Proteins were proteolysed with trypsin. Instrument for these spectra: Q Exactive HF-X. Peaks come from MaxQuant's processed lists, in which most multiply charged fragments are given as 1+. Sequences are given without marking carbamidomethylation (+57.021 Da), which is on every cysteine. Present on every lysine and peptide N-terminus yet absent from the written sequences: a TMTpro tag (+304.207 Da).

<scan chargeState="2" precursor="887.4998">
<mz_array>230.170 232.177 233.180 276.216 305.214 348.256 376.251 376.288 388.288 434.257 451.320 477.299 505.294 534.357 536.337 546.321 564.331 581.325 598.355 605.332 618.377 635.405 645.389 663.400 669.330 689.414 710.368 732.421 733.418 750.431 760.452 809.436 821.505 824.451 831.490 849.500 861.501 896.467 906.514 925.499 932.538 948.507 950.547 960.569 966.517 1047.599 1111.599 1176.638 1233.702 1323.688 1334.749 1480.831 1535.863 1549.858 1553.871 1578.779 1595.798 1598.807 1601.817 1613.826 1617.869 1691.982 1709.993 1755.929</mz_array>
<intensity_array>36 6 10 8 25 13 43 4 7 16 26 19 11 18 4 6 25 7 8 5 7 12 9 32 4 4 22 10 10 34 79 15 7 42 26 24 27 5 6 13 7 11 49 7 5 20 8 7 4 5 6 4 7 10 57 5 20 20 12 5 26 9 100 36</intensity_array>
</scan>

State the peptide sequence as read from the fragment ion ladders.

At charge 2+, a precursor m/z of 887.4998 gives a neutral mass of 1772.985 Da.

Here is the y series, read from the C-terminus and starting from water plus a proton (19.018):
y1 451.320: +432.302 = K(+304.21)
y2 598.355: +147.035 = M(+15.99)
y4 824.451: +226.096 = tentatively E + P, order unknown
y5 925.499: +101.048 = T
y7 1111.599: +186.100 = tentatively S + V, order unknown
Final y -> MH+: 662.39 = a stretch of undetermined residues

Here is the b series, read from the N-terminus and starting from a proton (1.007):
b1 376.251: +375.244 = A with the terminal +304.21
b2 477.299: +101.048 = T
b3 564.331: +87.032 = S
b4 663.400: +99.069 = V
b5 750.431: +87.031 = S
b6 849.500: +99.069 = V
b7 950.547: +101.047 = T
b8 1047.599: +97.052 = P
b9 1176.638: +129.039 = E
b10 1323.688: +147.050 = M(+15.99)
Between the last b ion and the whole peptide (MH+ - H2O): 432.29 = K(+304.21)

Match = ATSVSVTPEM[+15.9949]K, mass (calc.) = 1772.984 Da.

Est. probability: 0.99
Peak annotations: 451.320: y1, 598.355: y2, 824.451: y4, 925.499: y5, 1111.599: y7, 376.251: b1, 477.299: b2, 564.331: b3, 663.400: b4, 750.431: b5, 849.500: b6, 950.547: b7, 1047.599: b8, 1176.638: b9, 1323.688: b10, 534.357: y2-CH4SO, 581.325: y2-NH3, 710.368: y3-NH3, 760.452: y4-CH4SO, 861.501: y5-CH4SO, 960.569: y6-CH4SO, 1233.702: y9-CH4SO, 1334.749: y10-CH4SO, 546.321: b3-H2O, 645.389: b4-H2O, 732.421: b5-H2O, 831.490: b6-H2O, 932.538: b7-H2O, 348.256: a1, 536.337: a3, 635.405: a4, 821.505: a6, 305.214: whole tag